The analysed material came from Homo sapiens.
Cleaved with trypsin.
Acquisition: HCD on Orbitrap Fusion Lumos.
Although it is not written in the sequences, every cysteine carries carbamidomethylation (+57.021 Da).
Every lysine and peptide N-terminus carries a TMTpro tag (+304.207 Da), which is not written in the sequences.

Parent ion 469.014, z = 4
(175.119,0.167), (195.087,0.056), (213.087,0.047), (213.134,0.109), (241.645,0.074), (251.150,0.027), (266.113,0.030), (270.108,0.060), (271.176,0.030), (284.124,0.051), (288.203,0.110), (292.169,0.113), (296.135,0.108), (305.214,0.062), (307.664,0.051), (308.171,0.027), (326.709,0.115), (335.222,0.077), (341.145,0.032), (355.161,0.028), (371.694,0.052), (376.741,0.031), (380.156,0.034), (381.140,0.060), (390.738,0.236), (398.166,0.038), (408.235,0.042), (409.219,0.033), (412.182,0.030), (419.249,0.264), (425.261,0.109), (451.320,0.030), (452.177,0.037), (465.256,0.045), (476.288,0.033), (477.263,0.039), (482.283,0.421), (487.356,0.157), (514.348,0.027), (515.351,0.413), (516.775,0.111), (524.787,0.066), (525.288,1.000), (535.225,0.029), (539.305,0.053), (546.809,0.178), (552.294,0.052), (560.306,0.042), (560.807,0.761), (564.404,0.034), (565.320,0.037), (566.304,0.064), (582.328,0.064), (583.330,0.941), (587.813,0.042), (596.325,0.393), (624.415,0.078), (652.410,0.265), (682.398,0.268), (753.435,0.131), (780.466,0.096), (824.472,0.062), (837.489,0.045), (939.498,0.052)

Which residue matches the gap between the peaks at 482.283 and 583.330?
The distance between the peaks is 101.047, which fits the residue mass of threonine (T), 101.048.

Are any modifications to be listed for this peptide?
No modifications to list.

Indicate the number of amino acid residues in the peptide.
The peptide has 15 residues.

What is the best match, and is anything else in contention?
PIHQGPDAAVTGHIR
Est. probability: 0.99

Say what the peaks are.
b7^2 at 525.29, y5 at 583.33, b8^2 at 560.81, y4 at 482.28, b2 at 515.35, b9^2 at 596.33, y6 at 682.40, b3 at 652.41, b5^2 at 419.25, b4^2 at 390.74, y1 at 175.12, a2 at 487.36, y7 at 753.44, b3^2 at 326.71, y5^2 at 292.17, b7-NH3^2 at 516.78, y2 at 288.20, y3 at 425.26, y3^2 at 213.13, int(TGH) at 296.14, b4 at 780.47, a3 at 624.42, y4^2 at 241.65, y5-NH3 at 566.30, y8 at 824.47, cleaved tag at 305.21, int(GPD) at 270.11, int(GH) at 195.09, b8-NH3^2 at 552.29, y9 at 939.50, int(PDA) at 284.12, int(PD) at 213.09, b5 at 837.49, y4-NH3 at 465.26, b9-NH3^2 at 587.81, y3-NH3 at 408.24, int(QGPD) at 398.17, y5-H2O at 565.32, int(TGHI) at 409.22, int(GPDA) at 341.15, y2-NH3 at 271.18, int(PDAA) at 355.16, int(GHI) at 308.17, int(IH) at 251.15

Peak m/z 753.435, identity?
The m/z 753.435 peak is y7, meaning the last 7 residues (AVTGHIR), charge 1+.

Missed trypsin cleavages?
Missed cleavages: none.